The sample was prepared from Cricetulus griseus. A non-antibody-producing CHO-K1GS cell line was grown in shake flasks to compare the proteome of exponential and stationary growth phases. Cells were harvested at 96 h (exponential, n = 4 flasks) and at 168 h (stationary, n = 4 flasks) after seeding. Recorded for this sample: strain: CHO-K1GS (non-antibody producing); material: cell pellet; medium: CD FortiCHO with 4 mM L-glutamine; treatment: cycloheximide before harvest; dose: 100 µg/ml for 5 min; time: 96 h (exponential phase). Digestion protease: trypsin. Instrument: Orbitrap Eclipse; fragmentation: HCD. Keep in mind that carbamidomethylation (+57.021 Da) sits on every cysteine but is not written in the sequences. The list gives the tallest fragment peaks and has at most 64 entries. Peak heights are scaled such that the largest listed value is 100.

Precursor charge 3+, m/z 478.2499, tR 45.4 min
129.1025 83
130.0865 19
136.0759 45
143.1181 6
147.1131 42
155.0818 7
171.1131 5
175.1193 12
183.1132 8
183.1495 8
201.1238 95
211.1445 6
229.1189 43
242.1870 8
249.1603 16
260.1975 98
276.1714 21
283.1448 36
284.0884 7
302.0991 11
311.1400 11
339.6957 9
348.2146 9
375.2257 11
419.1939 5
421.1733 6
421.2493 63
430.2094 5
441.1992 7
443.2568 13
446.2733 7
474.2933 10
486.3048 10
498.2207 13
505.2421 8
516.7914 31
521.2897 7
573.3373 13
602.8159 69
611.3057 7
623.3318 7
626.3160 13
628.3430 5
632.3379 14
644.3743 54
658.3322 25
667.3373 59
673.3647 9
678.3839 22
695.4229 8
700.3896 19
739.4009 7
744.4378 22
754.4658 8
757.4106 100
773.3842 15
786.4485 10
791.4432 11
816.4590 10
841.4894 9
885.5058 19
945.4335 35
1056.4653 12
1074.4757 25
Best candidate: VEGDFKGPEVDIK
ID confidence: very strong, 99%
Runners-up: none close
Modifications: none; Elemental formula: C64H101N15O22; Calculated monoisotopic mass: 1431.7246 Da; Mass error: +2.3 ppm; Share of listed intensity explained: 55%; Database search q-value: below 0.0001; Precursor neutral mass: 1431.728 Da; Residues whose order the peaks leave open: G3-D4, P8-E9
Fragment ions: 757.4106 is y7; 260.1975 is y2; 201.1238 is a2; 129.1025 is y1-H2O; 602.8159 is y11 2+; 667.3373 is y12 2+; 229.1189 is b2; 147.1131 is y1; 516.7914 is y9 2+; 276.1714 is int FK; 885.5058 is y8; 700.3896 is y6; 130.0865 is y1-NH3; 443.2568 is y8 2+; 302.0991 is int EGD; 375.2257 is y3; 474.2933 is y4; 242.1870 is y2-H2O; 284.0884 is int EGD-H2O; 441.1992 is int PEVD; 155.0818 is int GP; 739.4009 is y7-H2O
Further peaks fit a co-eluting peptide: YFASPTLR [z=2] - 175.1193 is y1; 311.1400 is b2; 486.3048 is y4; 573.3373 is y5; 644.3743 is y6; 791.4432 is y7